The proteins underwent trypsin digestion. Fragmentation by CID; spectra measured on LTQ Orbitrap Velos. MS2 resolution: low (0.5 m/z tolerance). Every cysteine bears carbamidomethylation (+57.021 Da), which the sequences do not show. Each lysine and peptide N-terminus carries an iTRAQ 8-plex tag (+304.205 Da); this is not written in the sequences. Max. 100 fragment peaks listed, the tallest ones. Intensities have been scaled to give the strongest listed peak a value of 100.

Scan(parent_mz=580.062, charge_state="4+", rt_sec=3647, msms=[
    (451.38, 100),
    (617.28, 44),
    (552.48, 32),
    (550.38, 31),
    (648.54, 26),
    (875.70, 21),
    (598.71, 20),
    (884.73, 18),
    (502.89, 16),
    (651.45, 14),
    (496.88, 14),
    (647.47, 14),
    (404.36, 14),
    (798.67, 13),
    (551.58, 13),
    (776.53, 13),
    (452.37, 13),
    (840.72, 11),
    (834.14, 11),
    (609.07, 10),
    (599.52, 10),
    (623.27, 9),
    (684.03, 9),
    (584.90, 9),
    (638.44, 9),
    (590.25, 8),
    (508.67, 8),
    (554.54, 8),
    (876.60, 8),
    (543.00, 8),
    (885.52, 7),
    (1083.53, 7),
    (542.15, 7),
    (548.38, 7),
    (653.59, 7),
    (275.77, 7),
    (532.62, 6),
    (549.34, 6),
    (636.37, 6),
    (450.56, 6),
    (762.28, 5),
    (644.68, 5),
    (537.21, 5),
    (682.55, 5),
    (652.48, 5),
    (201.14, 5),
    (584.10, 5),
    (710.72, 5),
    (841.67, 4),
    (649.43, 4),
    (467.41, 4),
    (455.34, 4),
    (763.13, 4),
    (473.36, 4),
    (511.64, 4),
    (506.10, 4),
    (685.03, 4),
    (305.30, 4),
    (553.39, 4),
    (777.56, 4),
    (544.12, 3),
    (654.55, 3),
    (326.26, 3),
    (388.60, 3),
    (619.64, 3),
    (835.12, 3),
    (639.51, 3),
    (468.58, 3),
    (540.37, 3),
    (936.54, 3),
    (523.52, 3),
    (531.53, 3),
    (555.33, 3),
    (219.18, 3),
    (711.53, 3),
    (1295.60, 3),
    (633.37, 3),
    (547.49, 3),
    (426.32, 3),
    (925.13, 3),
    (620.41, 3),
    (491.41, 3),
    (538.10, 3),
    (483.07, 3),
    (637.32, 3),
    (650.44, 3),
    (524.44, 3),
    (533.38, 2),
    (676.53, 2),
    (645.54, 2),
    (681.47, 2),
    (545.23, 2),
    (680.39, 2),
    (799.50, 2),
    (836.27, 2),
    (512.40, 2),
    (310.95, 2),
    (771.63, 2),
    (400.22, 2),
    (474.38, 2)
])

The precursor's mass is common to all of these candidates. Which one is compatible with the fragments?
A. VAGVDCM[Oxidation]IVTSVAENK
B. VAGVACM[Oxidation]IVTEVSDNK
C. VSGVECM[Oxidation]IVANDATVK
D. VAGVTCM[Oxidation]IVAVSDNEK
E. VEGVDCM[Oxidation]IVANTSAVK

Choice C, VSGVECM[Oxidation]IVANDATVK.

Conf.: 99%
Identified fragments: 404.36 -> b1, 451.38 -> y1, 452.37 -> y1 iso1, 473.36 -> b2-H2O, 491.41 -> b2, 548.38 -> b3, 550.38 -> y2, 552.48 -> y8-H2O(2+), 598.71 -> b8(2+), 609.07 -> y9-H2O(2+), 647.47 -> b4, 648.54 -> b9(2+), 651.45 -> y3, 652.48 -> y3 iso1, 684.03 -> b10(2+), 771.63 -> y11(2+), 776.53 -> b5, 777.56 -> b5 iso1, 798.67 -> b12(2+), 834.14 -> b13(2+), 875.70 -> b14-H2O(2+), 884.73 -> b14(2+), 936.54 -> b6, 1083.53 -> b7